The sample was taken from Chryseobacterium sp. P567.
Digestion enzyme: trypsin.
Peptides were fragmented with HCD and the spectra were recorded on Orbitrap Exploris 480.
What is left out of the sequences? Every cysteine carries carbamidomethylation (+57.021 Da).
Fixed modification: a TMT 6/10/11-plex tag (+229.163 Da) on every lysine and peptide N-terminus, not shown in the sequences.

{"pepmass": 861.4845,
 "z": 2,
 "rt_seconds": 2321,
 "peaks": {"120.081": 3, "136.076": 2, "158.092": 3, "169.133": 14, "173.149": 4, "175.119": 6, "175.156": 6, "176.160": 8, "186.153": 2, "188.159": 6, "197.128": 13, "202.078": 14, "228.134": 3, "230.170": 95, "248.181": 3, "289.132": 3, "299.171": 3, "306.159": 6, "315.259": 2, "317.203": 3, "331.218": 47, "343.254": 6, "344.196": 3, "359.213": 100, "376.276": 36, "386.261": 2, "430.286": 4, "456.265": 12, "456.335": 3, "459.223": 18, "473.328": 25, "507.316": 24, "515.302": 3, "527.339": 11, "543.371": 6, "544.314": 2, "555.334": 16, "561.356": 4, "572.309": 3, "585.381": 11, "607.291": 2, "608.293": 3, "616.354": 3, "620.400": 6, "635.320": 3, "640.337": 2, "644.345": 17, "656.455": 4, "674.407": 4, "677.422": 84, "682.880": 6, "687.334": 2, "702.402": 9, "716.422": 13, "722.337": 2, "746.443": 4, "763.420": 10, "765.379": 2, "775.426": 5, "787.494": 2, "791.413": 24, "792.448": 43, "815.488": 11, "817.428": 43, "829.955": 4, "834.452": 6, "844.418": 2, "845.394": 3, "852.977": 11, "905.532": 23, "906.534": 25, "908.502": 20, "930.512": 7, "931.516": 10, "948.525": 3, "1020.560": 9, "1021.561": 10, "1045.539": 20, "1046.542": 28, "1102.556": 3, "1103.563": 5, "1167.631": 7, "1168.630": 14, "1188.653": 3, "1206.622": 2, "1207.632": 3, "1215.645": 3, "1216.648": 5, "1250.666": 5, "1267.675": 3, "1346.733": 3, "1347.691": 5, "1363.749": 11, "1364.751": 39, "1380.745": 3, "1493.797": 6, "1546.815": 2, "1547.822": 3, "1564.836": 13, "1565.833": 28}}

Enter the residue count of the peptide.
11 residues in total.

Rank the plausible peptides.
- EPVFDIN(deam)GIMK - 0.99

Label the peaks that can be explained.
- 120.081: immonium F
- 169.133: internal PV-CO
- 197.128: internal PV
- 230.170: intact tag
- 331.218: a1
- 344.196: internal PVF
- 359.213: b1
- 376.276: y1
- 456.265: b2
- 459.223: internal PVFD
- 507.316: y2
- 527.339: a3
- 555.334: b3
- 572.309: internal PVFDI
- 620.400: y3
- 674.407: a4
- 677.422: y4
- 687.334: internal PVFDIN(deam)
- 702.402: b4
- 775.426: y5-NH3
- 792.448: y5
- 817.428: b5
- 905.532: y6
- 906.534: y6 M+1
- 930.512: b6
- 1020.560: y7
- 1021.561: y7 M+1
- 1045.539: b7
- 1102.556: b8
- 1167.631: y8
- 1215.645: b9
- 1346.733: y10-NH3
- 1363.749: y10